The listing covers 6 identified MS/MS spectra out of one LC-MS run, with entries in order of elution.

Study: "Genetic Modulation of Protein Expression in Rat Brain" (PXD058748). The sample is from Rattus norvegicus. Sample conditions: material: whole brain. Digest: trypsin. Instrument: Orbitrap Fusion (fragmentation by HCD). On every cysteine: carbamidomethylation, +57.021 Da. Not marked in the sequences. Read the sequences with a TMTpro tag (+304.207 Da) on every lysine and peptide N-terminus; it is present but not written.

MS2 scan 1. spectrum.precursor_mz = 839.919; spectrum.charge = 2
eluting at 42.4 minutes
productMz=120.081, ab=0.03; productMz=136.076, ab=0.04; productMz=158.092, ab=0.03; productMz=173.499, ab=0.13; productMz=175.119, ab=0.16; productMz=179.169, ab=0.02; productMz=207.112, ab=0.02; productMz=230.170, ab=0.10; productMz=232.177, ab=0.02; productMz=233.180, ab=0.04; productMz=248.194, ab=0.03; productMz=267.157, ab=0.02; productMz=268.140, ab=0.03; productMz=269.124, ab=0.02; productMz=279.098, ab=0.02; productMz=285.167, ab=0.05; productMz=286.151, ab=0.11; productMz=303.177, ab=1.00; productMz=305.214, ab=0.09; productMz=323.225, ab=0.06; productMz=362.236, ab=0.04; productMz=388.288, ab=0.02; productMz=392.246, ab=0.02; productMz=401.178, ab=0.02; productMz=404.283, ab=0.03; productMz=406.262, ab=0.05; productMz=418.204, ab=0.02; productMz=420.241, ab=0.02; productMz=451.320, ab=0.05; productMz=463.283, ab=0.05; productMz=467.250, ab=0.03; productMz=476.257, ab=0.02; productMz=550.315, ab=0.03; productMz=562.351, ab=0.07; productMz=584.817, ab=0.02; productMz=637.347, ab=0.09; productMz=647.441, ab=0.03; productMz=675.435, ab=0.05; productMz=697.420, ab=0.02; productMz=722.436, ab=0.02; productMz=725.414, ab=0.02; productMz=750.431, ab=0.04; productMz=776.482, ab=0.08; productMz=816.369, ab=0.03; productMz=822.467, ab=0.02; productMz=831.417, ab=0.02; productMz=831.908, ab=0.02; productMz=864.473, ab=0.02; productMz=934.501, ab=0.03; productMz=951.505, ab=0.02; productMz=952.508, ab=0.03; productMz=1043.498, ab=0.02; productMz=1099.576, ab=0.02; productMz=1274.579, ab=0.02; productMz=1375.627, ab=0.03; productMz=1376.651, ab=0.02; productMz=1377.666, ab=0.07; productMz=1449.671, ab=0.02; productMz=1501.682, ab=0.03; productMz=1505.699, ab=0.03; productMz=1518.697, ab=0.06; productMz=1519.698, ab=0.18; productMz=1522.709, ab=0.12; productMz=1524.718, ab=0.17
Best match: TGSSLNSFYDQR
Certainty: 99%
Chemical formula: C66[13C]7H112N18[15N]2O25; Intensity explained: 50%
Ion assignments: 120.081 -> imm F, 136.076 -> imm Y, 158.092 -> y1-NH3+, 175.119 -> y1+, 279.098 -> internal-YD, 285.167 -> y2-H2O+, 286.151 -> y2-NH3+, 303.177 -> y2+, 305.214 -> tag ion, 401.178 -> y3-NH3+, 406.262 -> b1+, 418.204 -> y3+, 463.283 -> b2+, 550.315 -> b3+, 637.347 -> b4+, 722.436 -> a5+, 750.431 -> b5+, 864.473 -> b6+, 951.505 -> b7+

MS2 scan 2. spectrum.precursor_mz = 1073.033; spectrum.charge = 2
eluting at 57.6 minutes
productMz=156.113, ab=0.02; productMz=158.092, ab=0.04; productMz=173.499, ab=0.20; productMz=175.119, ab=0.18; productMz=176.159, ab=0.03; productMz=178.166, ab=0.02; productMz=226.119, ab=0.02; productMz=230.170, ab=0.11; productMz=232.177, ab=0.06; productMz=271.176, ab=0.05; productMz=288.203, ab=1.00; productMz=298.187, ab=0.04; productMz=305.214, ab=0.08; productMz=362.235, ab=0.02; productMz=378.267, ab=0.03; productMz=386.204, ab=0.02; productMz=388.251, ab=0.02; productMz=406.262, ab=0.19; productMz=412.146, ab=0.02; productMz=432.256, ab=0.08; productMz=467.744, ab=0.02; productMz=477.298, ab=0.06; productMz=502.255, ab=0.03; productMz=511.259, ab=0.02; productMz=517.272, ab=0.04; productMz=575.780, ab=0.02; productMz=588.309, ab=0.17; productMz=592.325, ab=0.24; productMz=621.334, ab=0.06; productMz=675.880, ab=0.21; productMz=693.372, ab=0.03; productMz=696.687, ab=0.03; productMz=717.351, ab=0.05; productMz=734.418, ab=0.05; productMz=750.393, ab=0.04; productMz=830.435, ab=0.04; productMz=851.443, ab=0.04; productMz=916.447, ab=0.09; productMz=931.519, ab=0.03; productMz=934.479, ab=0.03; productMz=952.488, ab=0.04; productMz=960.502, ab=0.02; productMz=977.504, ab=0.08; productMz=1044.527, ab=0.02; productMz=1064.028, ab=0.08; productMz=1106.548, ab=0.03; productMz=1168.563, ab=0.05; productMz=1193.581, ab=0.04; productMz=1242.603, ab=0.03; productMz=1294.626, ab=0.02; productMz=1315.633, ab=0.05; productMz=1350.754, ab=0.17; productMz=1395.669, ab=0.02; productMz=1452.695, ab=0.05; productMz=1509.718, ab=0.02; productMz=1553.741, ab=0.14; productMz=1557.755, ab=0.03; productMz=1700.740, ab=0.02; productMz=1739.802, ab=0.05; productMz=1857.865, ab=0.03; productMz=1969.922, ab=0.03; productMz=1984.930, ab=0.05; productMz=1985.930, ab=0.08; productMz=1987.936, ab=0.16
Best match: TADTGTTSEFIEAGGDIR
Certainty: 99%
Chemical formula: C84[13C]7H146N22[15N]2O35; Intensity explained: 62%; Protein match: Fibrinogen alpha chain (Fga, P06399); Protein's organism: Rattus norvegicus
Ion assignments: 158.092 -> y1-NH3+, 175.119 -> y1+, 271.176 -> y2-NH3+, 288.203 -> y2+, 305.214 -> tag ion, 378.267 -> a1+, 386.204 -> y3-NH3+, 406.262 -> b1+, 477.298 -> b2+, 517.272 -> y5+, 588.309 -> y6+, 592.325 -> b3+, 693.372 -> b4+, 717.351 -> y7+, 750.393 -> b5+, 830.435 -> y8+, 851.443 -> b6+, 934.479 -> b7-H2O+, 952.488 -> b7+, 977.504 -> y9+, 1064.028 -> precursor-H2O++, 1106.548 -> y10+, 1168.563 -> b9+, 1193.581 -> y11+, 1294.626 -> y12+, 1315.633 -> b10+, 1395.669 -> y13+, 1452.695 -> y14+, 1553.741 -> y15+, 1557.755 -> b12+, 1739.802 -> y17+, 1857.865 -> b16+

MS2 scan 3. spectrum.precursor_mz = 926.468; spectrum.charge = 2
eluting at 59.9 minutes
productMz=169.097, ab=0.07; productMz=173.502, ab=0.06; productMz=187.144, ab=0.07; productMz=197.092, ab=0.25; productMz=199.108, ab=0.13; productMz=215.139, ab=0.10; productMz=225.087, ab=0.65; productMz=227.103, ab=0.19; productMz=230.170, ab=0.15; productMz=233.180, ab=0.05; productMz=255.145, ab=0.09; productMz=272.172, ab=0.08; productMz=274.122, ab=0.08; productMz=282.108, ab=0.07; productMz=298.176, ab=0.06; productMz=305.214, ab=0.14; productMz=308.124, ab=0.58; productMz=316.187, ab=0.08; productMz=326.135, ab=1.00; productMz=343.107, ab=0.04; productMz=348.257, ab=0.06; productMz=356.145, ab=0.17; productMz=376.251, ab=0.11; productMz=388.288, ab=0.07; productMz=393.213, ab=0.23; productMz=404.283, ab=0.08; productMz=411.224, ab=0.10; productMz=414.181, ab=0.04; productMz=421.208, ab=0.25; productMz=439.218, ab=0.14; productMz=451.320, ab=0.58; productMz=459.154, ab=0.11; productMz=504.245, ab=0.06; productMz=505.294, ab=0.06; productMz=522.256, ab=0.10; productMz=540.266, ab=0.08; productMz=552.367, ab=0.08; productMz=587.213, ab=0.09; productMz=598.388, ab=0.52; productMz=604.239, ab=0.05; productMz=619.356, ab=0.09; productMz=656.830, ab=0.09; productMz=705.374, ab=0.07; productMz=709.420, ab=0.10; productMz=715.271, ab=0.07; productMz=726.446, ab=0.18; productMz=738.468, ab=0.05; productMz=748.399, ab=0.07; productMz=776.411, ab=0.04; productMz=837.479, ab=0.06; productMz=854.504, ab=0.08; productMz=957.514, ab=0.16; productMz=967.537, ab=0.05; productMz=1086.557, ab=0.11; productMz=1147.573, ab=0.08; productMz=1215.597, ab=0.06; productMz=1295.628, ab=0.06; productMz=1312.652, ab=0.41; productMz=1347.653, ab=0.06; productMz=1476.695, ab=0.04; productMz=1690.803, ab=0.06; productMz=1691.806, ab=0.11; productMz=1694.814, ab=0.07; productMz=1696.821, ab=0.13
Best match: AEAEAQAEELSFPR
Certainty: 90%
Chemical formula: C74[13C]7H127N19[15N]2O28; Intensity explained: 11%; Protein match: Pyruvate carboxylase, mitochondrial (Pc, P52873); Protein's organism: Rattus norvegicus
Ion assignments: 255.145 -> y2-NH3+, 272.172 -> y2+, 305.214 -> tag ion, 348.257 -> a1+, 376.251 -> b1+, 505.294 -> b2+, 619.356 -> y5+, 705.374 -> b4+, 748.399 -> y6+, 776.411 -> b5+, 1147.573 -> y10+, 1347.653 -> y12+, 1476.695 -> y13+

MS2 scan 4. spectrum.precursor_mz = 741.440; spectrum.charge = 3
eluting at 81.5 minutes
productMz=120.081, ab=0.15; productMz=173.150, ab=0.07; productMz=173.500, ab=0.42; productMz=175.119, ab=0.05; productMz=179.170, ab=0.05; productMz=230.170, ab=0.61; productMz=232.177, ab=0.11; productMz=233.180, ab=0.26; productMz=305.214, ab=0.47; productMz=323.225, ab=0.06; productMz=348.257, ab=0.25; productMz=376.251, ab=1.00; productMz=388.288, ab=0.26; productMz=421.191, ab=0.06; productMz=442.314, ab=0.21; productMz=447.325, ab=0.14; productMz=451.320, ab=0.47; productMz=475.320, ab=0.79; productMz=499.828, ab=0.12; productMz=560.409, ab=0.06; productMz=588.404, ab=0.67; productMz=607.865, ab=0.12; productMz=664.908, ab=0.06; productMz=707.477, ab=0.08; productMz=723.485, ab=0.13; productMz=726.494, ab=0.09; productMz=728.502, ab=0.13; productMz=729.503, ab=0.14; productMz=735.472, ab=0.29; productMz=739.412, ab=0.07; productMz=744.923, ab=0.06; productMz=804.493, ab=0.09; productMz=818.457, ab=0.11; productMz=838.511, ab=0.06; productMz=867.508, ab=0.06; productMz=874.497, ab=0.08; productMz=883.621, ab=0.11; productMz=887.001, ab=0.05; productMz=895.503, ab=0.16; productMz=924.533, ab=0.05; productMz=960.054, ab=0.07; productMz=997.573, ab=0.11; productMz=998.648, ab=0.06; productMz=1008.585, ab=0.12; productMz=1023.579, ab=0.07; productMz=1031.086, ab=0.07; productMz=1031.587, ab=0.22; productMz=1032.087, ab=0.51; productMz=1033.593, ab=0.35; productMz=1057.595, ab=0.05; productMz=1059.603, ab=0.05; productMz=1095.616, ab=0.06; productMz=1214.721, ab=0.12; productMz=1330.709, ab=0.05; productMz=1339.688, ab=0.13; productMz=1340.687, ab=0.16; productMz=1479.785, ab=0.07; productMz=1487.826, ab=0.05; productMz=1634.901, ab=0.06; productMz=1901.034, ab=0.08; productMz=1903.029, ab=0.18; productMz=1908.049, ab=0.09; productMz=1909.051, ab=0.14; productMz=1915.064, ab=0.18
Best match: AVLFCLSEDKK
Certainty: 99%
Chemical formula: C82[13C]21H171N17[15N]6O27S; Intensity explained: 54%
Ion assignments: 120.081 -> imm F, 305.214 -> tag ion, 348.257 -> a1+, 376.251 -> b1+, 421.191 -> internal-LFC, 442.314 -> y2++, 447.325 -> a2+, 451.320 -> y1+, 475.320 -> b2+, 499.828 -> y3++, 560.409 -> a3+, 588.404 -> b3+, 607.865 -> y5++, 707.477 -> a4+, 735.472 -> b4+, 867.508 -> a5+, 874.497 -> y9++, 883.621 -> y2+, 895.503 -> b5+, 998.648 -> y3+, 1008.585 -> b6+, 1095.616 -> b7+, 1214.721 -> y5+, 1339.688 -> b9+, 1340.687 -> b9+ iso1, 1487.826 -> y7+, 1634.901 -> y8+

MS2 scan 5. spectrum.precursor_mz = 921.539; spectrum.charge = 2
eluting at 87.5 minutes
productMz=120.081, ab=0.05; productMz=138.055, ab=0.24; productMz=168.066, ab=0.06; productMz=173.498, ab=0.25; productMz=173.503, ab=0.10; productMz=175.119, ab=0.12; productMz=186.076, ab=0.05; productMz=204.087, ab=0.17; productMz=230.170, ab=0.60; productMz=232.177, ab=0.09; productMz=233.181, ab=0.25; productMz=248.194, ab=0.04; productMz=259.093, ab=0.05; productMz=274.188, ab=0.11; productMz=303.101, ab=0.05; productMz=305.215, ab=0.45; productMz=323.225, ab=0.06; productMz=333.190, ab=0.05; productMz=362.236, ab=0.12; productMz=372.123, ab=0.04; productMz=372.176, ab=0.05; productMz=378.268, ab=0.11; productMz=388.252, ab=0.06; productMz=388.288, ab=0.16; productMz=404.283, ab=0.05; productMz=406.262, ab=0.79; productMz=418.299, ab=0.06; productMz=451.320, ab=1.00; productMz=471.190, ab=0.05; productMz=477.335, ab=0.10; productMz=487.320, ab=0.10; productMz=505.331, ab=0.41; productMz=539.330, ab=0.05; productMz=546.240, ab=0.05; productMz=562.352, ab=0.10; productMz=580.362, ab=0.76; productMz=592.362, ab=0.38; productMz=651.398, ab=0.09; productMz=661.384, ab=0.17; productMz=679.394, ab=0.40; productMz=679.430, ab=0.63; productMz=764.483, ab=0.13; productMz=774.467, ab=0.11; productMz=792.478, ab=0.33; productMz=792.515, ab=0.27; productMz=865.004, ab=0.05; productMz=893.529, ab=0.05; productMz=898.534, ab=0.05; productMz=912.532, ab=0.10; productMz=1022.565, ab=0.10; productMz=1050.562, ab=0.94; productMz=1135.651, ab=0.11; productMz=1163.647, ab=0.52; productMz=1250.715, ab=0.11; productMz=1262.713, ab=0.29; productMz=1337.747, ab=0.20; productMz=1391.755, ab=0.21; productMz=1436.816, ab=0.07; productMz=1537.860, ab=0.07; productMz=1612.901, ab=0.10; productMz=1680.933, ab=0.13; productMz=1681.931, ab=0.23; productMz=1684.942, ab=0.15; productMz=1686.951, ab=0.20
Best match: TVSSLEEIVEK
Certainty: 99%
Chemical formula: C69[13C]14H142N14[15N]4O27; Intensity explained: 70%; Protein match: Transmembrane protein 192 (Tmem192, Q5U1Y0); Protein's organism: Rattus norvegicus
Ion assignments: 259.093 -> internal-EE, 305.215 -> tag ion, 372.176 -> internal-LEE, 378.268 -> a1+, 406.262 -> b1+, 451.320 -> y1+, 477.335 -> a2+, 487.320 -> b2-H2O+, 505.331 -> b2+, 562.352 -> y2-H2O+, 580.362 -> y2+, 592.362 -> b3+, 651.398 -> a4+, 661.384 -> b4-H2O+, 679.394 -> b4+, 679.430 -> y3+, 764.483 -> a5+, 774.467 -> b5-H2O+, 792.478 -> b5+, 792.515 -> y4+, 912.532 -> precursor-H2O++, 1022.565 -> a7+, 1050.562 -> b7+, 1135.651 -> a8+, 1163.647 -> b8+, 1250.715 -> y8+, 1262.713 -> b9+, 1337.747 -> y9+, 1391.755 -> b10+, 1436.816 -> y10+

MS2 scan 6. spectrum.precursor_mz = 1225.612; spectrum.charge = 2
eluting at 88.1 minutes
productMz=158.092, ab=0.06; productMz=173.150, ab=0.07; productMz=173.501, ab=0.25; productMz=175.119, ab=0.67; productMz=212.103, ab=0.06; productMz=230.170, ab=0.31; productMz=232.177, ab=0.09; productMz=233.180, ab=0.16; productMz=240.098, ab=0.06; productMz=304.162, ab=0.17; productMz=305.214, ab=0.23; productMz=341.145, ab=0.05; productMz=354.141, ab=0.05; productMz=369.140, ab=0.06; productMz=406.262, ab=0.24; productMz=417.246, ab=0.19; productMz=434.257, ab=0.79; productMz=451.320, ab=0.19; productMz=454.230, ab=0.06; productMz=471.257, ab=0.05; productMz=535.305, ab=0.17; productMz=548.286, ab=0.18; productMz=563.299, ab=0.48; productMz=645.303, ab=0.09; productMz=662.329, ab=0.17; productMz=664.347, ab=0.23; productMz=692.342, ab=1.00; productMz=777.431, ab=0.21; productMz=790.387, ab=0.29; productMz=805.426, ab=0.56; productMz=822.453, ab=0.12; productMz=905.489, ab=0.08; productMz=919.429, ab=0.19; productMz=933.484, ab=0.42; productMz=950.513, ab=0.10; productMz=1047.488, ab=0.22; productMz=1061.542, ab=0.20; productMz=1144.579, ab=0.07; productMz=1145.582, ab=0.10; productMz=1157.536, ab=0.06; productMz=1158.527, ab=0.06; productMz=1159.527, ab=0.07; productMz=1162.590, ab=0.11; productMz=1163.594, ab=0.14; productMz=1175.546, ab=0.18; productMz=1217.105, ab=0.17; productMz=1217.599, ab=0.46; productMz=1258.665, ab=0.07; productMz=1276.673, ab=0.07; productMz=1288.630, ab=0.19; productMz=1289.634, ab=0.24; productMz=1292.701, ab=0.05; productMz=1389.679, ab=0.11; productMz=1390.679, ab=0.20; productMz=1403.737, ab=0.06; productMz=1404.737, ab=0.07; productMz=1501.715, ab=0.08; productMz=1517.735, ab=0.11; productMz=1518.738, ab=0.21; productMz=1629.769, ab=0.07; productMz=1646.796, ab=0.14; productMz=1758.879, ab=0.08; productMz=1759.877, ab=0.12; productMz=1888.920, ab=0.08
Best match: EEELQQTLQQEQNMLER
Certainty: 99%
Chemical formula: C95[13C]7H169N27[15N]2O38S; Intensity explained: 77%; Protein match: Plectin (Plec, P30427); Protein's organism: Rattus norvegicus
Ion assignments: 158.092 -> y1-NH3+, 175.119 -> y1+, 304.162 -> y2+, 305.214 -> tag ion, 406.262 -> a1+, 417.246 -> y3+, 434.257 -> b1+, 471.257 -> internal-LQQT, 535.305 -> a2+, 548.286 -> y4+, 563.299 -> b2+, 645.303 -> y5-NH3+, 662.329 -> y5+, 664.347 -> a3+, 692.342 -> b3+, 777.431 -> a4+, 790.387 -> y6+, 805.426 -> b4+, 905.489 -> a5+, 919.429 -> y7+, 933.484 -> b5+, 1047.488 -> y8+, 1061.542 -> b6+, 1144.579 -> b7-H2O+, 1157.536 -> y9-H2O+, 1158.527 -> y9-NH3+, 1159.527 -> y9-NH3+ iso1, 1162.590 -> b7+, 1163.594 -> b7+ iso1, 1175.546 -> y9+, 1217.105 -> precursor-NH3++, 1217.599 -> precursor-NH3++ iso1, 1288.630 -> y10+, 1289.634 -> y10+ iso1, 1389.679 -> y11+, 1403.737 -> b9+, 1404.737 -> b9+ iso1, 1517.735 -> y12+, 1758.879 -> y14+, 1759.877 -> y14+ iso1